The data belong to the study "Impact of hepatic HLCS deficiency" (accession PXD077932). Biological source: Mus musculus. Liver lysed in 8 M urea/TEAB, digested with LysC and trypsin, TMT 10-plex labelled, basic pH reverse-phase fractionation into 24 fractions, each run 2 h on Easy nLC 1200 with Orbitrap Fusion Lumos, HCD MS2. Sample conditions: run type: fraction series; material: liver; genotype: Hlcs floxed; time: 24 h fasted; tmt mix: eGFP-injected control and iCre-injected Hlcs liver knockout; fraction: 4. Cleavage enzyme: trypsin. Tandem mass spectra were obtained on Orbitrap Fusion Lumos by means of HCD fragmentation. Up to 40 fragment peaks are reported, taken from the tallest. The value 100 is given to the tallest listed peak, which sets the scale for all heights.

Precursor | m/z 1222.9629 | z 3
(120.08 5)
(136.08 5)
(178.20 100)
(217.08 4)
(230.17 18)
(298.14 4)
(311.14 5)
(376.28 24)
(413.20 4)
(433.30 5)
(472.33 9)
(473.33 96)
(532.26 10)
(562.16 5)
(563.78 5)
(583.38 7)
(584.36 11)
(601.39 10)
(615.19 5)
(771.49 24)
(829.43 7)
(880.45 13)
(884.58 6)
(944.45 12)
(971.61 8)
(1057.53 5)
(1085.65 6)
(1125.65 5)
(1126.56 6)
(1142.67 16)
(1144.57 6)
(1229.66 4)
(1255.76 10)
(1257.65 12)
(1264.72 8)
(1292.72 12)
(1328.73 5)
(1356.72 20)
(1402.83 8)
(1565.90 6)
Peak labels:
  120.08 Imm-F
  136.08 Imm-Y
  217.08 int(SE)
  230.17 intact tag
  311.14 int(YF)
  376.28 y1
  413.20 int(DLPS)
  473.33 y2
  532.26 b4
  563.78 b10-H2O++
  583.38 y3-H2O
  584.36 y3-NH3
  601.39 y3
  771.49 y5
  829.43 b7
  880.45 b8-CH4SO
  884.58 y6
  944.45 b8
  971.61 y7
  1057.53 b9
  1085.65 y8
  1125.65 y9-NH3
  1126.56 b10-H2O
  1142.67 y9
  1144.57 b10
  1229.66 a11
  1255.76 y10
  1257.65 b11
  1292.72 b12-CH4SO
  1328.73 a12
  1356.72 b12
  1402.83 y11
  1565.90 y12
Candidate: M(ox)RDLPSIDLSLVSEDDDAIYFLGNSLGLQPK(tmt) 98%
Calculated monoisotopic mass: 3665.8701 Da
Error: -0.9 ppm
Backbone bonds with an ion: 18 of 30
Protein: Kynureninase (Kynu, Q9CXF0)
Organism: Mus musculus